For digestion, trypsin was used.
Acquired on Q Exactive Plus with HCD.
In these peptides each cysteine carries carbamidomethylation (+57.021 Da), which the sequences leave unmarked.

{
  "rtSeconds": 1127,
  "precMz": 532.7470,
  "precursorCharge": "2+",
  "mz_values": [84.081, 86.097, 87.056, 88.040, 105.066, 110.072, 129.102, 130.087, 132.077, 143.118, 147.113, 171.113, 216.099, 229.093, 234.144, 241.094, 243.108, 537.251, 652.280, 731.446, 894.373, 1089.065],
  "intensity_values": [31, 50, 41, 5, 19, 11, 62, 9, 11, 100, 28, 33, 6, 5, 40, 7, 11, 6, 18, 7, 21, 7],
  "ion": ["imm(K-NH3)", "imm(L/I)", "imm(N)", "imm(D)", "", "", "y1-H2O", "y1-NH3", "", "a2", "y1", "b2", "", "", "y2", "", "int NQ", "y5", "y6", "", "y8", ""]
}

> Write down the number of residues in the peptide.
10 residues.

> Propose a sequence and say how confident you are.
GLNQDSTDSK - 0.99

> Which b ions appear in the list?
b2.

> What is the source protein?
Eukaryotic translation initiation factor 2D (EIF2D, P41214), residues 249 to 258.